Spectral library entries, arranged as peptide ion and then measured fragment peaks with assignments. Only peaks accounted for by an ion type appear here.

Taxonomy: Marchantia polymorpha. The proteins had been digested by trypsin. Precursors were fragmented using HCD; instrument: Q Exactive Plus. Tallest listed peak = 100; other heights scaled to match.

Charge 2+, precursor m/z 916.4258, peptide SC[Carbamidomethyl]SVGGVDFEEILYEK
120.08 6 imm. F
129.10 11 y1-H2O
130.09 7 y1-NH3
133.04 6 imm. C(cam)
136.08 7 imm. Y
147.11 18 y1
159.11 14 internal SV-CO
169.10 8 internal SV-H2O
187.11 9 internal SV
214.12 4 internal VGG
220.07 18 a2
248.07 82 b2
258.14 12 y2-H2O
276.15 19 y2
277.12 6 internal FE
317.09 91 b3-H2O
335.10 53 b3
416.16 38 b4-H2O
439.22 34 y3
473.18 6 b5-H2O
521.18 9 internal DFEE
530.20 6 b6-H2O
552.30 41 y4
629.27 5 b7-H2O
665.39 18 y5
794.43 14 y6
923.47 13 y7
1070.54 20 y8
1185.56 49 y9
1284.64 14 y10
1341.66 30 y11
1398.68 100 y12
1497.74 20 y13
1584.78 26 y14
Match probability: 0.99

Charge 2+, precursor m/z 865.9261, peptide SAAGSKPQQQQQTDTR
101.07 4 imm. Q
131.08 4 a2
159.08 6 b2
175.12 5 y1
198.12 9 internal SK-H2O
216.14 9 internal SK
273.16 9 internal GSK
276.17 45 y2
287.14 4 b4
344.19 5 internal AGSK
356.16 10 b5-H2O
374.17 11 b5
484.25 5 b6-H2O
502.26 9 b6
615.30 7 y10(2+)
679.34 10 y11(2+)
748.36 8 y6
751.37 9 y13(2+)
786.89 14 y14(2+)
856.92 18 precursor-H2O(2+)
1004.48 7 y8
1229.59 100 y10
Match probability: 0.99

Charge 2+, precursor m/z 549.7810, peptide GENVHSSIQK
101.07 26 imm. Q
102.06 10 imm. E
110.07 21 imm. H
129.10 84 y1-H2O
130.09 41 y1-NH3
147.11 75 y1
159.08 32 a2
187.07 48 b2
257.16 20 y2-H2O
258.14 41 y2-NH3
273.12 7 a3
275.17 26 y2
301.11 68 b3
312.13 8 internal HSS
350.19 23 y6(2+)
372.19 22 a4
399.73 8 y7(2+)
400.18 11 b4
425.21 8 internal HSSI
456.75 30 y8(2+)
475.29 16 y4
509.25 18 a5
521.27 7 y9(2+)
537.24 22 b5
540.77 14 precursor-H2O(2+)
541.27 23 precursor-NH3(2+)
562.32 58 y5
624.28 9 b6
681.37 10 y6-H2O
682.35 8 y6-NH3
693.29 13 b7-H2O
699.38 100 y6
711.30 21 b7
796.39 10 a8
798.45 21 y7
806.38 27 b8-H2O
824.39 17 b8
912.49 23 y8
952.45 27 b9
Match probability: 0.99

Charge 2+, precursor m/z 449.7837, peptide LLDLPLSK
129.10 5 y1-H2O
130.09 3 y1-NH3
147.11 5 y1
183.15 7 internal LP-CO
199.18 100 a2
201.12 4 internal LS
211.14 9 internal LP
216.13 3 y2-H2O
227.17 23 b2
229.12 6 internal LD
234.14 20 y2
280.16 2 internal PLS-H2O
298.18 12 internal PLS
326.17 10 internal DLP
342.20 13 b3
347.23 4 y3
393.24 1 y7(2+)
411.26 2 internal LPLS
426.27 6 y4-H2O
439.26 5 internal LDLP
444.28 75 y4
539.35 5 y5-H2O
552.33 1 b5
557.37 25 y5
654.38 2 y6-H2O
655.37 2 y6-NH3
672.39 85 y6
767.47 1 y7-H2O
785.47 33 y7
Match probability: 0.99

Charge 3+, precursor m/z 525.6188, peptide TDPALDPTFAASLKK
120.08 100 imm. F
129.10 90 y1-H2O
130.09 20 y1-NH3
147.11 45 y1
189.09 68 a2
199.07 20 b2-H2O
217.08 66 b2
282.18 19 internal PAL
300.15 56 internal ALD
397.21 89 internal DPAL
453.59 19 y13(3+)
475.32 21 y4
481.79 48 y9(2+)
546.36 34 y5
595.30 23 internal PALDPT
617.40 48 y6
679.88 30 y13(2+)
764.46 36 y7
962.56 78 y9
1077.59 20 y10
1190.66 21 y11
Match probability: 0.99